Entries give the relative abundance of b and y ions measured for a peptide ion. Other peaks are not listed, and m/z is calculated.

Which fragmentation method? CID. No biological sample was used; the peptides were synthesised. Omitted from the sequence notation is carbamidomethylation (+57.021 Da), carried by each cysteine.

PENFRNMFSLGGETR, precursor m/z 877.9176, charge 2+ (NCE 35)
{276.167, 17}(y2) {341.146, 4}(b3) {360.188, 1}(y7++) {405.209, 1}(y3) {445.203, 1}(b7++) {462.231, 3}(y4)
{488.214, 2}(b4) {499.242, 1}(y9++) {518.737, 1}(b8++) {519.252, 8}(y5) {556.264, 1}(y10++) {562.253, 1}(b9++)
{618.795, 1}(b10++) {632.336, 7}(y6) {634.314, 3}(y11++) {644.315, 9}(b5) {647.306, 1}(b11++) {675.817, 2}(b12++)
{707.848, 9}(y12++) {719.368, 15}(y7) {740.338, 1}(b13++) {758.358, 6}(b6) {764.870, 100}(y13++) {790.862, 3}(b14++)
{829.391, 6}(y14++) {866.437, 13}(y8) {889.398, 4}(b7) {997.477, 13}(y9) {1036.467, 9}(b8) {1111.520, 29}(y10)
{1123.499, 6}(b9) {1236.583, 11}(b10) {1267.621, 1}(y11) {1293.604, 5}(b11) {1350.626, 4}(b12) {1414.690, 1}(y12)
{1479.669, 61}(b13) {1528.733, 1}(y13) {1580.716, 5}(b14)

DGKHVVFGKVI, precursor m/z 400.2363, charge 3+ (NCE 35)
{132.102, 4}(y1) {173.056, 2}(b2) {208.647, 1}(y4++) {219.608, 5}(b4++) {231.170, 7}(y2) {269.143, 15}(b5++)
{282.181, 12}(y5++) {301.151, 3}(b3) {318.677, 69}(b6++) {331.715, 11}(y6++) {359.265, 2}(y3) {381.250, 5}(y7++)
{392.211, 10}(b7++) {416.287, 17}(y4) {438.210, 15}(b4) {449.779, 3}(y8++) {484.769, 18}(b9++) {513.827, 3}(y9++)
{534.303, 25}(b10++) {537.278, 41}(b5) {542.337, 4}(y10++) {563.355, 100}(y5) {636.346, 6}(b6) {662.424, 10}(y6)
{761.492, 1}(y7) {783.415, 1}(b7) {840.436, 1}(b8) {898.551, 1}(y8) {968.531, 1}(b9)

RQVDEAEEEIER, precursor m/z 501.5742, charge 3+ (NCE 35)
{175.119, 14}(y1) {192.621, 1}(b3++) {209.126, 1}(y3++) {250.135, 1}(b4++) {273.648, 3}(y4++) {285.167, 4}(b2)
{304.162, 43}(y2) {314.656, 4}(b5++) {338.169, 22}(y5++) {350.175, 35}(b6++) {384.235, 8}(b3) {402.690, 19}(y6++)
{414.696, 87}(b7++) {417.246, 58}(y3) {438.209, 15}(y7++) {479.217, 100}(b8++) {499.262, 1}(b4) {543.739, 68}(b9++)
{546.288, 55}(y4) {560.244, 3}(y9++) {600.281, 58}(b10++) {609.778, 1}(y10++) {628.305, 35}(b5) {664.802, 31}(b11++)
{673.807, 1}(y11++) {675.331, 63}(y5) {699.342, 35}(b6) {804.373, 20}(y6) {828.385, 26}(b7) {875.411, 2}(y7)
{957.427, 4}(b8) {1004.453, 1}(y8) {1086.470, 5}(b9)

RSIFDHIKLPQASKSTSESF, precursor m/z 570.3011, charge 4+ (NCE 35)
{166.086, 2}(y1) {179.116, 1}(b3++) {244.140, 1}(b2) {253.118, 5}(y2) {310.164, 1}(b5++) {333.191, 1}(b8+++)
{357.224, 1}(b3) {378.693, 2}(b6++) {382.161, 1}(y3) {393.187, 1}(y7++) {403.236, 1}(b10+++) {435.235, 2}(b7++)
{445.923, 2}(b11+++) {472.222, 1}(y9++) {498.612, 2}(b13+++) {499.283, 3}(b8++) {504.293, 1}(b4) {508.275, 1}(y14+++)
{536.251, 1}(y10++) {541.311, 2}(b14+++) {553.962, 3}(y15+++) {555.825, 6}(b9++) {570.241, 1}(y5) {570.321, 1}(b15+++)
{584.778, 1}(y11++) {592.304, 1}(y16+++) {604.004, 1}(b16+++) {604.351, 2}(b10++) {619.320, 3}(b5) {633.015, 4}(b17+++)
{641.320, 1}(y12++) {641.327, 1}(y17+++) {668.380, 3}(b11++) {679.021, 1}(y18+++) {703.899, 2}(b12++) {705.367, 100}(y13++)
{708.032, 1}(y19+++) {747.415, 1}(b13++) {756.379, 2}(b6) {761.909, 2}(y14++) {785.368, 1}(y7) {811.462, 1}(b14++)
{830.439, 1}(y15++) {869.463, 1}(b7) {872.400, 1}(y8) {887.952, 1}(y16++) {905.502, 1}(b16++) {943.437, 1}(y9)
{949.018, 1}(b17++) {961.486, 1}(y17++) {997.558, 1}(b8) {1013.539, 1}(b18++) {1071.495, 1}(y10) {1110.642, 1}(b9)

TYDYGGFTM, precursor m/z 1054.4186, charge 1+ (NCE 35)
{380.145, 8}(b3) {398.174, 1}(y3) {455.196, 1}(y4) {512.217, 10}(y5) {543.209, 3}(b4) {600.230, 8}(b5)
{657.251, 19}(b6) {675.281, 27}(y6) {790.308, 22}(y7) {804.320, 100}(b7) {905.368, 79}(b8) {953.371, 1}(y8)

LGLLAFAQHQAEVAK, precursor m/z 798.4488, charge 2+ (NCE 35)
{284.197, 11}(b3) {317.218, 8}(y3) {397.281, 38}(b4) {446.261, 10}(y4) {468.318, 58}(b5) {517.298, 16}(y5)
{540.303, 2}(b10++) {564.793, 14}(y10++) {600.312, 20}(y11++) {615.386, 15}(b6) {640.343, 31}(b12++) {645.357, 24}(y6)
{656.854, 36}(y12++) {686.424, 13}(b7) {713.396, 23}(y13++) {725.396, 13}(b14++) {741.907, 9}(y14++) {782.416, 72}(y7)
{814.482, 15}(b8) {910.474, 53}(y8) {951.541, 26}(b9) {981.511, 100}(y9) {1079.600, 27}(b10) {1128.580, 96}(y10)
{1150.637, 20}(b11) {1199.617, 56}(y11) {1279.679, 24}(b12) {1312.701, 6}(y12) {1378.748, 32}(b13) {1425.785, 2}(y13)
{1449.785, 30}(b14)

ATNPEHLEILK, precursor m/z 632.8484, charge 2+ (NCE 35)
{260.197, 7}(y2) {287.135, 3}(b3) {308.207, 1}(y5++) {373.281, 10}(y3) {376.737, 3}(y6++) {382.190, 1}(b7++)
{384.188, 1}(b4) {441.258, 3}(y7++) {446.712, 2}(b8++) {489.785, 54}(y8++) {502.324, 11}(y4) {503.254, 3}(b9++)
{513.230, 2}(b5) {546.806, 100}(y9++) {559.796, 2}(b10++) {597.330, 18}(y10++) {615.408, 32}(y5) {650.289, 3}(b6)
{752.466, 24}(y6) {763.373, 7}(b7) {881.509, 8}(y7) {892.416, 12}(b8) {978.562, 100}(y8) {1005.500, 16}(b9)
{1092.605, 10}(y9) {1118.584, 18}(b10) {1193.652, 1}(y10)

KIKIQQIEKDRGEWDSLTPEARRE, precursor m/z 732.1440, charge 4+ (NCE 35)
{220.786, 1}(y5+++) {242.186, 2}(b2) {247.166, 1}(b6+++) {253.137, 1}(y6+++) {266.154, 5}(y4++) {284.860, 1}(b7+++)
{304.162, 1}(y2) {306.216, 1}(b5++) {324.514, 1}(y8+++) {327.875, 1}(b8+++) {353.524, 2}(y9+++) {370.245, 4}(b6++)
{370.281, 4}(b3) {370.573, 4}(b9+++) {379.201, 3}(y6++) {391.867, 1}(y10+++) {426.787, 1}(b7++) {429.725, 2}(y7++)
{453.893, 1}(y11+++) {460.263, 1}(y3) {479.956, 1}(b12+++) {483.365, 2}(b4) {486.267, 1}(y8++) {491.308, 1}(b8++)
{529.783, 78}(y9++) {531.300, 7}(y4) {555.356, 1}(b9++) {567.948, 23}(y14+++) {584.997, 5}(b14+++) {587.297, 2}(y10++)
{606.291, 4}(y15+++) {611.424, 4}(b5) {623.339, 3}(b15+++) {648.989, 31}(y16+++) {652.350, 2}(b16+++) {660.342, 2}(y5)
{680.336, 14}(y11++) {690.044, 3}(b17+++) {690.920, 5}(b11++) {692.003, 7}(y17+++) {719.430, 7}(b12++) {723.727, 17}(b18+++)
{739.482, 2}(b6) {744.857, 1}(y12++) {756.078, 1}(b19+++) {757.395, 4}(y6) {772.384, 11}(y19+++) {773.368, 10}(y13++)
{783.952, 5}(b13++) {815.070, 49}(y20+++) {822.771, 1}(b21+++) {851.419, 9}(y14++) {852.765, 100}(y21+++) {858.443, 1}(y7)
{876.991, 2}(b14++) {908.932, 2}(y15++) {926.839, 5}(b23+++) {933.158, 49}(y23+++) {934.505, 42}(b15++) {971.527, 1}(y8)
{972.980, 2}(y16++) {981.609, 4}(b8) {1034.563, 6}(b17++) {1037.501, 1}(y17++) {1058.559, 1}(y9) {1085.087, 2}(b18++)
{1109.704, 1}(b9) {1133.613, 1}(b19++) {1158.072, 1}(y19++) {1173.586, 1}(y10) {1198.134, 4}(b20++) {1222.102, 1}(y20++)
{1224.731, 3}(b10) {1233.653, 1}(b21++) {1311.703, 1}(b22++) {1342.691, 1}(y22++) {1359.665, 1}(y11) {1380.832, 1}(b11)
{1437.854, 1}(b12) {1488.708, 1}(y12)

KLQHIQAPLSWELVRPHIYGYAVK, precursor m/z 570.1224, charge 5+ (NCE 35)
{159.113, 1}(y3++) {207.467, 2}(b5+++) {242.186, 4}(b2) {246.181, 2}(y2) {250.154, 1}(b6+++) {254.156, 2}(b4++)
{269.155, 1}(y5++) {273.833, 2}(b7+++) {306.184, 1}(b8+++) {310.698, 4}(b5++) {317.218, 2}(y3) {317.508, 2}(y8+++)
{350.687, 3}(y6++) {370.245, 3}(b3) {372.889, 3}(b10+++) {374.727, 9}(b6++) {401.893, 9}(y10+++) {407.229, 15}(y7++)
{410.245, 12}(b7++) {434.915, 6}(y11+++) {458.772, 11}(b8++) {472.610, 15}(y12+++) {475.758, 4}(y8++) {477.930, 4}(b12+++)
{480.282, 5}(y4) {507.304, 36}(b4) {515.314, 18}(b9++) {515.624, 20}(y13+++) {524.285, 9}(y9++) {537.303, 33}(y5)
{558.830, 31}(b10++) {577.651, 9}(y14+++) {600.681, 10}(b15+++) {602.335, 11}(y10++) {620.388, 11}(b5) {644.356, 12}(y16+++)
{651.870, 66}(y11++) {676.707, 62}(y17+++) {678.718, 2}(b17+++) {700.366, 85}(y6) {700.386, 85}(y18+++) {708.411, 100}(y12++)
{716.391, 38}(b12++) {716.413, 38}(b18+++) {748.446, 11}(b6) {770.767, 21}(b19+++) {772.933, 78}(y13++) {780.767, 5}(y20+++)
{789.774, 14}(b20+++) {813.451, 6}(y7) {819.484, 10}(b7) {822.467, 4}(b14++) {865.972, 12}(y14++) {867.808, 16}(b22+++)
{900.518, 9}(b15++) {900.831, 9}(b23+++) {909.489, 17}(y15++) {916.536, 1}(b8) {949.044, 1}(b16++) {950.509, 1}(y8)
{966.031, 4}(y16++) {1014.557, 8}(y17++) {1017.573, 2}(b17++) {1029.620, 1}(b9) {1047.562, 2}(y9) {1074.115, 1}(b18++)
{1114.105, 1}(y19++) {1116.652, 1}(b10) {1170.647, 1}(y20++) {1203.663, 1}(y10) {1302.732, 1}(y11) {1350.742, 1}(b23++)